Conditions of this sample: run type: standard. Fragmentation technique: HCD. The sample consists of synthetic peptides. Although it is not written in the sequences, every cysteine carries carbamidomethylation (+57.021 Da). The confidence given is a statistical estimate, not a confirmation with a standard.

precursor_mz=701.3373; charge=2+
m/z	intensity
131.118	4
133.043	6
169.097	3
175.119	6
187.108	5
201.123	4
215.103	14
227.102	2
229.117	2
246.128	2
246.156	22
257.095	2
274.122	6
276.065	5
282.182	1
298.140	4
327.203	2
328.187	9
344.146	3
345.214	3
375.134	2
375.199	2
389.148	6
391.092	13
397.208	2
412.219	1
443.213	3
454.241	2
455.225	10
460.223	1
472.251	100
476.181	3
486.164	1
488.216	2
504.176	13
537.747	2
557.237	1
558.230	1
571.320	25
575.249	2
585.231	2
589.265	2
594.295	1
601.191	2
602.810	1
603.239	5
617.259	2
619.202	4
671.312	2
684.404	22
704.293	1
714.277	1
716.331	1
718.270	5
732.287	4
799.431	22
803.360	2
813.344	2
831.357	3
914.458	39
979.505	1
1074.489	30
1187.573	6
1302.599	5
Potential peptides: {"VDLCDDLVPEAR": "secure"}
Elemental formula: C58H96N16O22S; Calculated mass: 1400.6606 Da; Explained intensity: 90%; Measured neutral mass: 1400.660 Da
Annotation: 175.119 [y1 +R]; 246.156 [y2 +A]; 375.199 [y3 +E]; 472.251 [y4 +P]; 571.320 [y5 +V]; 684.404 [y6 +L]; 799.431 [y7 +D]; 914.458 [y8 +D]; 1074.489 [y9 +C]; 537.747 [y9++]; 1187.573 [y10 +L]; 594.295 [y10++]; 1302.599 [y11 +D]; 215.103 [b2 +VD]; 328.187 [b3 +L]; 488.216 [b4 +C]; 603.239 [b5 +D]; 718.270 [b6 +D]; 831.357 [b7 +L]; 454.241 [y4-H2O]; 455.225 [y4-NH3]; 585.231 [b5-H2O]; 813.344 [b7-H2O]; 187.108 [a2]; 460.223 [a4]; 575.249 [a5]; 803.360 [a7]; 201.123 [int. DL-CO]; 227.102 [int. PE]; 229.117 [int. DL]; 246.128 [int. LC-CO]; 274.122 [int. LC]; 276.065 [int. CD]; 298.140 [int. PEA]; 344.146 [int. DDL]; 389.148 [int. DLC]; 391.092 [int. CDD]; 397.208 [int. VPEA]; 443.213 [int. DDLV]; 504.176 [int. DLCD]; 133.043 [imm C(cam)]